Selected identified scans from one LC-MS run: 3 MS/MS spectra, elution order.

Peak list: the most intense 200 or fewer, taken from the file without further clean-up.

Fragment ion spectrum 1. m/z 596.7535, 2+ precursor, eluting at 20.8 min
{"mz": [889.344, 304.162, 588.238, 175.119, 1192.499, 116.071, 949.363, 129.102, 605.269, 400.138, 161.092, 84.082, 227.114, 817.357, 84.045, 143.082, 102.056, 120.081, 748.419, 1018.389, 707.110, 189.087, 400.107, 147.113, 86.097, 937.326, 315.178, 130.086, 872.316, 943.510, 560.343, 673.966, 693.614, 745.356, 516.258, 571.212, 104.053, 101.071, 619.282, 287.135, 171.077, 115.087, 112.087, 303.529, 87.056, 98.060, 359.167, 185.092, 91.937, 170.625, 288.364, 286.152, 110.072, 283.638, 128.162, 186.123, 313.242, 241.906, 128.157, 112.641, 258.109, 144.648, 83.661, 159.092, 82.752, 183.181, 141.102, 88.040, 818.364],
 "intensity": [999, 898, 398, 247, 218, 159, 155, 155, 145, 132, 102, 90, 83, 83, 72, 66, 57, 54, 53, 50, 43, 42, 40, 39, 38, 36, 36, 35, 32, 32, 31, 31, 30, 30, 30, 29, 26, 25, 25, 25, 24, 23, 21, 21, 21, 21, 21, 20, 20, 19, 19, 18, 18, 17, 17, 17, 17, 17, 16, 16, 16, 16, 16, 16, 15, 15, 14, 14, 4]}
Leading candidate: SRDNDWDER, probability 99%
Modifications: none
Error: +1.7 ppm
Intensity explained: 65%
Fragment ions: b7 (889.344), y2 (304.162), b5 (588.238), y1 (175.119), prec (1192.499), y7 (949.363), y4 (605.269), b2-NH3 (227.114), imm E-H2O (84.045), imm E (102.056), b8 (1018.389), b7-NH3 (872.316), b5-NH3 (571.212), y2-NH3 (287.135), imm R-NH3 (112.087), imm N (87.056), b3 (359.167), y2-H2O (286.152), imm W (159.092), imm D (88.040)

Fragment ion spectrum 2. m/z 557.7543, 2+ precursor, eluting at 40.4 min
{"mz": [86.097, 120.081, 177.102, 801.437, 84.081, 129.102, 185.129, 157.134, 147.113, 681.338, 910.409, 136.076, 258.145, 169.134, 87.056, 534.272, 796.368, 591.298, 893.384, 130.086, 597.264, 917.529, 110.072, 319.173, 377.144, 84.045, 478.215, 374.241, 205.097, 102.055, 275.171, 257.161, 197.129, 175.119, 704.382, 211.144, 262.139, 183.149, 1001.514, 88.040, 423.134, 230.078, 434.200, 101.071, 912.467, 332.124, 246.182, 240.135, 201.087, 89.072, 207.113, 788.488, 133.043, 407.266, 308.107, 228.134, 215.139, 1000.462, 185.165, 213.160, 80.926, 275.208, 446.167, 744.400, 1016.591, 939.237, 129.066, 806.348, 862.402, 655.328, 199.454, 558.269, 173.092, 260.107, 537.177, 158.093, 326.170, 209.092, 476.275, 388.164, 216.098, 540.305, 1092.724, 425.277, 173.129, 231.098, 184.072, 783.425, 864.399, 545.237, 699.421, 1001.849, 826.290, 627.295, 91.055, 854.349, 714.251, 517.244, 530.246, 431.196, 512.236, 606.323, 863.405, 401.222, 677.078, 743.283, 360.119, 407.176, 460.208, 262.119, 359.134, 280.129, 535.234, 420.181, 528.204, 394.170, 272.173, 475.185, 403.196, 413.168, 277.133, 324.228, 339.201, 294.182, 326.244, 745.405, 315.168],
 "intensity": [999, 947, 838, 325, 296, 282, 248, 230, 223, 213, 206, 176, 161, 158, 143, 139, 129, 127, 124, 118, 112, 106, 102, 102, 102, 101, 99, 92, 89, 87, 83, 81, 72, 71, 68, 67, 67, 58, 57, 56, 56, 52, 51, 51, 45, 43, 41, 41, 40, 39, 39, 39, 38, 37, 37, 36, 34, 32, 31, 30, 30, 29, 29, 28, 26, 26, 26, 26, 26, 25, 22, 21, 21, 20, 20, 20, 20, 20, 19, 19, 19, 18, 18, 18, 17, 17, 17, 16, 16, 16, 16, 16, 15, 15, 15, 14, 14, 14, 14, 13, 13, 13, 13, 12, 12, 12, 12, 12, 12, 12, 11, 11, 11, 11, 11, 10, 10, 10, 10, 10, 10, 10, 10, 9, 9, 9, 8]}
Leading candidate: GFNDFC(cam)VQK, probability 99%
Modifications: carbamidomethylation on C6
Error: +2.4 ppm
Intensity explained: 48%
Fragment ions: imm F (120.081), a2 (177.102), imm K-NH3 (84.081), y1-H2O (129.102), y1 (147.113), y5 (681.338), y7 (910.409), y2-NH3 (258.145), imm N (87.056), y4 (534.272), y6 (796.368), y7-NH3 (893.384), y1-NH3 (130.086), internal-FND (377.144), imm Q-NH3 (84.045), y3 (374.241), b2 (205.097), y2 (275.171), y2-H2O (257.161), imm D (88.040), internal-DFC(cam) (423.134), imm Q (101.071), imm C(cam) (133.043), internal-NDFC(cam) (537.177), internal-C(cam)VQ (388.164), y4-NH3 (517.244), internal-FC(cam)V (407.176), internal-FC(cam)VQ (535.234)
Likely interfering peptide: IAEPLLTDDK/2 at m/z 557.80, with b2 (185.129), y2 (262.139), y4 (478.215), y5 (591.298), y6 (704.382), y7 (801.437), y9 (1001.514)

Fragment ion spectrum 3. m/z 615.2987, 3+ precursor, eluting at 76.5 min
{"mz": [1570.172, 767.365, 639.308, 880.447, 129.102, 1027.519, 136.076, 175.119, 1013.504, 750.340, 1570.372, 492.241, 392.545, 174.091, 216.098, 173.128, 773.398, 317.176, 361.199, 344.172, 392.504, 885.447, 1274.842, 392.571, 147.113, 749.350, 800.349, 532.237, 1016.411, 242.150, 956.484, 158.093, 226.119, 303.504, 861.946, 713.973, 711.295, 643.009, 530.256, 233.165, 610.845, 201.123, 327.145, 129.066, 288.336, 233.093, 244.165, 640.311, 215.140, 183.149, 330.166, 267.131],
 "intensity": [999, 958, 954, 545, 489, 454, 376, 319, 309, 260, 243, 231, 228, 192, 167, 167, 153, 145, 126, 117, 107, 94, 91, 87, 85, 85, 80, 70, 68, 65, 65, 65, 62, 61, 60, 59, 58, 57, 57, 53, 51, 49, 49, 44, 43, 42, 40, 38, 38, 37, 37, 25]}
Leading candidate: TNLTDNSAFLQFMWR, probability 99%
Modifications: none
Error: +1.1 ppm
Intensity explained: 49%
Fragment ions: y5 (767.365), y4 (639.308), y6 (880.447), y7 (1027.519), y1 (175.119), y5-NH3 (750.340), y3 (492.241), b2 (216.098), y2 (361.199), y2-NH3 (344.172), y12-H2O++ (749.350), b8-NH3 (800.349), internal-LQ (242.150), y1-NH3 (158.093), y4 isotope (640.311), internal-LT (215.140), internal-LTD (330.166)

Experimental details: Species sampled: Schistosoma mansoni. The sample: material: esophageal fragment; time: adult, 45 days after mouse infection. Proteins were cut into peptides with trypsin.